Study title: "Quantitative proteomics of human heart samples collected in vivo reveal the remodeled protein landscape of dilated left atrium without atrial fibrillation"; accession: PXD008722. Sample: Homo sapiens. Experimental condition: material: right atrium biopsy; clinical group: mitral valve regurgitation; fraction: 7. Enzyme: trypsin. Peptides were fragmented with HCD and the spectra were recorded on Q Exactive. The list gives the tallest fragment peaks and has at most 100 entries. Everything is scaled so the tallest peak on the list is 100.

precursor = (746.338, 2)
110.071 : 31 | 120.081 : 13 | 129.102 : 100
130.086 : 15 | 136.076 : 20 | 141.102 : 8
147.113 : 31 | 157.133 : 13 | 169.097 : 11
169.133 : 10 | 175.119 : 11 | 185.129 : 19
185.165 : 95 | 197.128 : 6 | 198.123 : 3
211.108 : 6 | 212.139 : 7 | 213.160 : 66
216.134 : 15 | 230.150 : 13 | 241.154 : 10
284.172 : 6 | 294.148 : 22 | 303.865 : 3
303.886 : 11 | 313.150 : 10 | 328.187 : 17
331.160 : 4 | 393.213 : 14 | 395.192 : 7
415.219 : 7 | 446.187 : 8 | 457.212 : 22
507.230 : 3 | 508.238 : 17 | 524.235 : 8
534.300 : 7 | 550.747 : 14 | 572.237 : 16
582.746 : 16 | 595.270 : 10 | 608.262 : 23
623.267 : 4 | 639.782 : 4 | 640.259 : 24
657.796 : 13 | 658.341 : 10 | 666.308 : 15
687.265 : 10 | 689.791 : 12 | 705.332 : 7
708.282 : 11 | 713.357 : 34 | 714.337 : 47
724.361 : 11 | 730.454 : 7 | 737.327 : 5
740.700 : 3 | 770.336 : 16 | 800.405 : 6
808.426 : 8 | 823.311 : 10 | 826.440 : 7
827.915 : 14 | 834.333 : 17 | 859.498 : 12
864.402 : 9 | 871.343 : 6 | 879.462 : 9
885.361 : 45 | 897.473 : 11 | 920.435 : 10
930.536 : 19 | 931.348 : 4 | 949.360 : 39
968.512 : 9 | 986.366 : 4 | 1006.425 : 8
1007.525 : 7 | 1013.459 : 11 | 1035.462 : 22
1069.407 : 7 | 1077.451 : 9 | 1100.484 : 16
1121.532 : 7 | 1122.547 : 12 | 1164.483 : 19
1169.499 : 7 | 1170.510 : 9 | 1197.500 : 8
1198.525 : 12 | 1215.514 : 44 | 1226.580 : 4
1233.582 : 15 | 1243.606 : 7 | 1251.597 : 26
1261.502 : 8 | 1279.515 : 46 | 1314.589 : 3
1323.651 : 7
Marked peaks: 147.113 is y1 +K, 294.148 is y2 +M[Oxidation], 457.212 is y3 +Y, 572.237 is y4 +D, 687.265 is y5 +D, 834.333 is y6 +F, 949.360 is y7 +N[Deamidated], 1077.451 is y8 +K, 1164.483 is y9 +S, 582.746 is y9²⁺, 1279.515 is y10 +D, 640.259 is y10²⁺, 689.791 is y11²⁺ +V, 213.160 is b2 +LV, 328.187 is b3 +D, 415.219 is b4 +S, 658.341 is b6 +KN[Deamidated], 920.435 is b8 +FD, 1035.462 is b9 +D, 1198.525 is b10 +Y, 129.102 is y1-H2O, 130.086 is y1-NH3, 230.150 is y2-CH4SO, 393.213 is y3-CH4SO, 508.238 is y4-CH4SO, 623.267 is y5-CH4SO, 770.336 is y6-CH4SO, 885.361 is y7-CH4SO, 931.348 is y7-H2O, 1013.459 is y8-CH4SO, 1100.484 is y9-CH4SO, 550.747 is y9-CH4SO²⁺, 1215.514 is y10-CH4SO, 1261.502 is y10-H2O, 608.262 is y10-CH4SO²⁺, 1314.589 is y11-CH4SO, 657.796 is y11-CH4SO²⁺, 185.165 is a2, 714.337 is parent-CH4SO²⁺, 737.327 is parent-H2O²⁺, 313.150 is internal DSK-H2O, 331.160 is internal DSK, 446.187 is internal DSKN[Deamidated], 120.081 is imm(F), 136.076 is imm(Y)
Best hit: LVDSKN[Deamidated]FDDYM[Oxidation]K, probability 99%
Formula: C65H98N14O24S | Theoretical neutral mass: 1490.6599 Da | Explained intensity: 65% | Precursor neutral mass: 1490.661 Da | Stretches of unproven order: none